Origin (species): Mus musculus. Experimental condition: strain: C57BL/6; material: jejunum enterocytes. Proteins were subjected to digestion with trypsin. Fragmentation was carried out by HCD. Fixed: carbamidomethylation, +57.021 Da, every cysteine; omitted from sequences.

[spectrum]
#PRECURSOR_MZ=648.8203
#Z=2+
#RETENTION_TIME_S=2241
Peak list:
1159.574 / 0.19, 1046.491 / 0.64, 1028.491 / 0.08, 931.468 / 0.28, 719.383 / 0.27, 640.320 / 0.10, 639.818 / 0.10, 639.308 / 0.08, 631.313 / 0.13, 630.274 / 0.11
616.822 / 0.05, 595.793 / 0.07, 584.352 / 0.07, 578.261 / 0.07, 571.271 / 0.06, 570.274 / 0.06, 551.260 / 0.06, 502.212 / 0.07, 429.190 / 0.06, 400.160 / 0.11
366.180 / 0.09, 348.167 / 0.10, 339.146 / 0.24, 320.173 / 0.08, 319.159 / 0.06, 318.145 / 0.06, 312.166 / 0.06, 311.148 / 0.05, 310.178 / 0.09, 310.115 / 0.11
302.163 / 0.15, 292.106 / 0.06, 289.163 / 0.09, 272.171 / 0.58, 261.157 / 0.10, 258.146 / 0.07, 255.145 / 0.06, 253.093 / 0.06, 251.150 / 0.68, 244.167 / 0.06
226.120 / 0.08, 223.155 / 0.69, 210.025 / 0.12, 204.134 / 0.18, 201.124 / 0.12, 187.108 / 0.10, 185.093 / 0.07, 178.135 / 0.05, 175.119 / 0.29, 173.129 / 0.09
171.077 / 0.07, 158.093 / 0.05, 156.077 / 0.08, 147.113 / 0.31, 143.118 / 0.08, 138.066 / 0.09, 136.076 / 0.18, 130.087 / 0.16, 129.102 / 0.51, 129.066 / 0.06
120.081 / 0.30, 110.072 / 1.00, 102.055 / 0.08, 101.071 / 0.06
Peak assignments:
175.119 → y1 +R
272.171 → y2 +P
719.383 → y6
931.468 → y8 +PD
1046.491 → y9 +S(+27.99)
1159.574 → y10 +L
251.150 → b2 +HL
366.180 → b3 +S(+27.99)
578.261 → b5 +PD
318.145 → b6^2+ +G
158.093 → y1-17
255.145 → y2-17
1028.491 → y9-18
348.167 → b3-18
223.155 → a2
639.818 → prec-18^2+
101.071 → imm Q
110.072 → imm H
136.076 → imm Y
640.320 → prec-18^2+ 13C
Sequences that fit:
1. HLS(+27.99)PDGQYVPR, probability 90%
Elemental formula: C57H85N17O18; Monoisotopic mass: 1295.6258 Da; Precursor mass error: +0.2 ppm; Share of listed intensity explained: 54%; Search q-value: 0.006; From protein: Anterior gradient protein 2 homolog (Agr2, O88312); Protein's organism: Mus musculus; Observed mass: 1295.626 Da; Order not shown by the fragments: P4-D5, Q7-V9